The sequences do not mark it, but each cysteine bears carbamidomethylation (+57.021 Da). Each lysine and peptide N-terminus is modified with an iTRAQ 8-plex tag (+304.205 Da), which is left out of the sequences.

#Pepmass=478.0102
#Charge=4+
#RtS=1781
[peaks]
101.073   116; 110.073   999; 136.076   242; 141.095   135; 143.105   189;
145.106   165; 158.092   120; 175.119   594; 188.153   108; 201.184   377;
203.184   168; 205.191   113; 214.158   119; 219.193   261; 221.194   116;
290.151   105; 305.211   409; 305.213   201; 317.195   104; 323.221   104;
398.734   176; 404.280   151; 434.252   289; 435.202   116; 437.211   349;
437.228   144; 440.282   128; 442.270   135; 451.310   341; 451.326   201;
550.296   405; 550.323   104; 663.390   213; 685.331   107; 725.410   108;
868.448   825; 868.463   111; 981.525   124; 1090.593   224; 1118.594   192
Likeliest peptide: EYRDIHQLIFDR
Assignment confidence: near certain
Not ruled out: none
Modifications: only the fixed ones; Molecular formula: C79[13C]7H133N24[15N]O24; Precursor mass error: -2.3 ppm; Intensity explained: 54%; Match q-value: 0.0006; Taxon: Felis catus; Precursor neutral mass: 1908.012 Da
Peak identities: 110.07 [Imm-H], 868.45 [b4], 175.12 [y1], 550.30 [y4], 437.21 [y3], 434.25 [b1], 136.08 [Imm-Y], 1090.59 [a6], 663.39 [y5], 305.21 [whole tag], 1118.59 [b6], 981.53 [b5], 158.09 [y1-NH3], 435.20 [YRD internal], 290.15 [y2]

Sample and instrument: Material from Felis catus was analysed. The sample: time: 7 days post-infection. Proteins were subjected to digestion with trypsin. Instrument = TripleTOF 5600.